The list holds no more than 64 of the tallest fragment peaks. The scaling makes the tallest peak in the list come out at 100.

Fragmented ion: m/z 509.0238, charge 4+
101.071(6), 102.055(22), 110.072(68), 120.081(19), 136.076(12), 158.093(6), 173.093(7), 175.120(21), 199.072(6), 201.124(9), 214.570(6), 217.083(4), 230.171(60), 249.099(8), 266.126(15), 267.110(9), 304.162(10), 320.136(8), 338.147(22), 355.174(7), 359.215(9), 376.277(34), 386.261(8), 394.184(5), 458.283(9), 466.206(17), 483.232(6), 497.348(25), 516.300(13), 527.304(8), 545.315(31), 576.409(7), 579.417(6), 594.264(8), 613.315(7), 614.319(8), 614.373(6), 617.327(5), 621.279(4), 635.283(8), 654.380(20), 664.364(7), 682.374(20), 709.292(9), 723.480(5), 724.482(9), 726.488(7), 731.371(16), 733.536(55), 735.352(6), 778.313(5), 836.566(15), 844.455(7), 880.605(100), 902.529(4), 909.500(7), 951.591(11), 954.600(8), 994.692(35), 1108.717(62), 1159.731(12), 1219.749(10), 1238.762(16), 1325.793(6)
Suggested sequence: AEHQQDSEDLFK[TMT6plex]K[TMT6plex]
Estimated confidence: 0.99
Other possibilities: none found
Monoisotopic mass: 2032.0631 Da | Error: +1.5 ppm | Bond coverage: 9 of 12 | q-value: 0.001 | Observed mass: 2032.066 Da | Stretches of unproven order: A1-H3, S7-E8
Fragment annotation: y3 at 880.605, immonium H at 110.072, y5 at 1108.717, intact tag at 230.171, y2 at 733.536, y1 at 376.277, y4^2 at 497.348, b3 at 338.147, immonium E at 102.055, y7-NH3^2 at 654.380, immonium F at 120.081, b4 at 466.206, internal HQ at 266.126, y6-H2O at 1219.749, internal EH at 267.110, b6 at 709.292, b5 at 594.264, b3-H2O at 320.136, internal EH-H2O at 249.099, a2 at 173.093, internal SE-H2O at 199.072, immonium Q at 101.071, internal HQQ at 394.184, b7-H2O at 778.313, internal SE at 217.083

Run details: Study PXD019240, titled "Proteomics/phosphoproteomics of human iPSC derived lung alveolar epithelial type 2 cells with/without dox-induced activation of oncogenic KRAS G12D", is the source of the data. Organism: Homo sapiens. Conditions of this sample: strain: iPSC line with NKX2-1 GFP and SFTPC tdTomato reporters; material: iPSC-derived alveolar epithelial type 2 cells; genotype: doxycycline-inducible KRAS G12D in AAVS1; extract: whole proteome; tmt mix: doxycycline vs vehicle. Digestion was done with trypsin. Recorded on Q Exactive HF-X. Fragments with a clear isotope pattern were recalculated as singly charged ions.